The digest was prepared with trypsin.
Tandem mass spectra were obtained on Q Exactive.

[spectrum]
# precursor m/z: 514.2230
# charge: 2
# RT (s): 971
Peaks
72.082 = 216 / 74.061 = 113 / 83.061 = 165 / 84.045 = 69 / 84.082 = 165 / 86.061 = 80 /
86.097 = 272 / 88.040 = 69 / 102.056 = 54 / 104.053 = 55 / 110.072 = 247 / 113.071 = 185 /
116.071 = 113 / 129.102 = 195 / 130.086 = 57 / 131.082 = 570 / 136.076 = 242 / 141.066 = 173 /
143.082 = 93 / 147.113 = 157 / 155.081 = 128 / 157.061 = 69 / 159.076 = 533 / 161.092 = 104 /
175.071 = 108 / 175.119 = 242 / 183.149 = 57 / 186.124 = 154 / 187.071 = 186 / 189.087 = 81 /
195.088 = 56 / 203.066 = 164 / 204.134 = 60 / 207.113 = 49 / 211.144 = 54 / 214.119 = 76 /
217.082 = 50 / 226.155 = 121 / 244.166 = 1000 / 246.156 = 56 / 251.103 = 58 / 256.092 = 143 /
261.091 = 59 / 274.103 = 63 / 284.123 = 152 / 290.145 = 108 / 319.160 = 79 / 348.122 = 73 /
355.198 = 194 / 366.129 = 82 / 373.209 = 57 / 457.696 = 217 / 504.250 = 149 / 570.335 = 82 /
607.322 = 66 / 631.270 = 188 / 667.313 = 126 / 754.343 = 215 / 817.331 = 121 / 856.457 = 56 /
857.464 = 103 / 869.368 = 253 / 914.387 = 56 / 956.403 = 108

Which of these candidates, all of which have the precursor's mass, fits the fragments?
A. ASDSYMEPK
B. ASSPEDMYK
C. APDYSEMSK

The answer is A. Matches (b and y ions) = 10 for A, 4 for B and 3 for C.

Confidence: high, 99%
Annotated peaks: 244.17 -> y2 | 131.08 -> a2 | 159.08 -> b2 | 869.37 -> y7 | 136.08 -> Imm-Y | 754.34 -> y6 | 129.10 -> y1-18 | 355.20 -> y3-18 | 141.07 -> b2-18 | 84.08 -> Imm-K-17 | 203.07 -> internal-SD | 147.11 -> y1 | 504.25 -> y4 | 256.09 -> b3-18 | 667.31 -> y5 | 226.16 -> y2-18 | 175.07 -> internal-SD-28 | 956.40 -> y8 | 366.13 -> internal-DSY | 348.12 -> internal-DSY-18 | 84.05 -> Imm-E-18 | 88.04 -> Imm-D | 274.10 -> b3 | 261.09 -> internal-ME | 251.10 -> internal-SY | 373.21 -> y3 | 130.09 -> y1-17 | 104.05 -> Imm-M | 102.06 -> Imm-E